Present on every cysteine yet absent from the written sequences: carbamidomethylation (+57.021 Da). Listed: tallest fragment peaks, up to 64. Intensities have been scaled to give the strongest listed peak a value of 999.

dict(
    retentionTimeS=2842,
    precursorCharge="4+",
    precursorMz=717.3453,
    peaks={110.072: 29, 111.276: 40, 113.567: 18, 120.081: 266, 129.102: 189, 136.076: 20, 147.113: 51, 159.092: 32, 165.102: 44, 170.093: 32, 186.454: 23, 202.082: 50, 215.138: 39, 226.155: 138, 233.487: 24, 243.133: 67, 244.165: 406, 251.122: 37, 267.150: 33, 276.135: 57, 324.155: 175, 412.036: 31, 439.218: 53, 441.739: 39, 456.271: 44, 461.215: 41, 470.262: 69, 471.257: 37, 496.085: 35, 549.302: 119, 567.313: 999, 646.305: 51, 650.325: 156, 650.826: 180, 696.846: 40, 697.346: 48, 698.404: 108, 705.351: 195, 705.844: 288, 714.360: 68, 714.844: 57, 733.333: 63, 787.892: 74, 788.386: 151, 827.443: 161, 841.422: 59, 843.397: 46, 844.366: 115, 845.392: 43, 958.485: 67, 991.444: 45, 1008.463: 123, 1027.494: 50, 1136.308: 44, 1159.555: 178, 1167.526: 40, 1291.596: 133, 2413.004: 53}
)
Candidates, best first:
* [+42.0106]-MKRLEEMSNMFQSSGVQHHPPEPK - good, 90%
Modifications: acetylation on the N-terminus | Calculated mass: 2865.3360 Da | Intensity explained: 63% | Bond coverage: 8 of 23 | Precursor neutral mass: 2865.352 Da
Peaks accounted for:
- 110.07: immonium H
- 120.08: immonium F
- 129.10: y1-H2O+
- 147.11: y1+
- 202.08: int. SN
- 215.14: int. LE-CO
- 226.16: y2-H2O+
- 243.13: int. LE
- 244.17: y2+
- 276.14: int. FQ
- 324.16: int. PPE
- 461.22: int. HPPE
- 470.26: y4+
- 549.30: y5-H2O+
- 567.31: y5+
- 650.33: y12++
- 650.83: y12++ isotope
- 705.35: y13-H2O++
- 705.84: y13-NH3++
- 714.36: y13++
- 787.89: y14++
- 841.42: y7+

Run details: Origin (species): Homo sapiens. Ions fragmented via HCD.